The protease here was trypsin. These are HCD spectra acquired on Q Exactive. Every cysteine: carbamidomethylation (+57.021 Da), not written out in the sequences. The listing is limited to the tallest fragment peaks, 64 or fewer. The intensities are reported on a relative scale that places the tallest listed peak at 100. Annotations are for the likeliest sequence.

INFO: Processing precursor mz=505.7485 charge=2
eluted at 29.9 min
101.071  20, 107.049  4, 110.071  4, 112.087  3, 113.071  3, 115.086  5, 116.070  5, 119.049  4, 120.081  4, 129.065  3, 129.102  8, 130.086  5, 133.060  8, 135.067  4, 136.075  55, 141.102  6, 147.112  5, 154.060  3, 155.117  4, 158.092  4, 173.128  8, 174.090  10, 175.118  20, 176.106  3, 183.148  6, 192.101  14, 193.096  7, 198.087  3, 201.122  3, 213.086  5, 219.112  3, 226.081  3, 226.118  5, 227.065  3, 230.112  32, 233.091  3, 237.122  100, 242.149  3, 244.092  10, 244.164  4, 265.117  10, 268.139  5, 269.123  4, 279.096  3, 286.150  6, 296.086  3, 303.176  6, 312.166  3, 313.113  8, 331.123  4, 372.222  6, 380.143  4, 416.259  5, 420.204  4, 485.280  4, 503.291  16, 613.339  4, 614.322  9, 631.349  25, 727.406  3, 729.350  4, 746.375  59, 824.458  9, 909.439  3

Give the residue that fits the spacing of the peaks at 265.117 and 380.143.
The difference is 115.026, which corresponds to aspartate (D), residue mass 115.027.

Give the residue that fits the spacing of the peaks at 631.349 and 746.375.
With a residue mass of 115.027, aspartate (D) matches the gap of 115.026.

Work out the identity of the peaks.
101.071 (imm. Q); 112.087 (imm. R-NH3); 136.075 (imm. Y); 158.092 (y1-NH3+); 173.128 (internal-SL-CO); 175.118 (y1+); 201.122 (internal-SL); 237.122 (a2+); 242.149 (internal-LQ); 244.092 (internal-DQ); 265.117 (b2+); 279.096 (internal-YD); 286.150 (y2-NH3+); 303.176 (y2+); 313.113 (internal-DQS-H2O); 331.123 (internal-DQS); 380.143 (b3+); 416.259 (y3+); 485.280 (y4-H2O+); 503.291 (y4+); 613.339 (y5-H2O+); 614.322 (y5-NH3+); 631.349 (y5+); 729.350 (y6-NH3+); 746.375 (y6+); 909.439 (y7+)

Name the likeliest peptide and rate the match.
TYDQSLQR
Assignment confidence: 0.99

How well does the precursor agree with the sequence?
Theoretical m/z = 505.7487, thus error = -0.4 ppm.

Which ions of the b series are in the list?
b2 and b3.

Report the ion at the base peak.
Ion a2+ is the peak at m/z 237.122: the first 2 residues (TY), charge 1+, minus CO.

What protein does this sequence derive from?
Bm241 (Bm241, A0A0J9XP41), residues 38 to 45.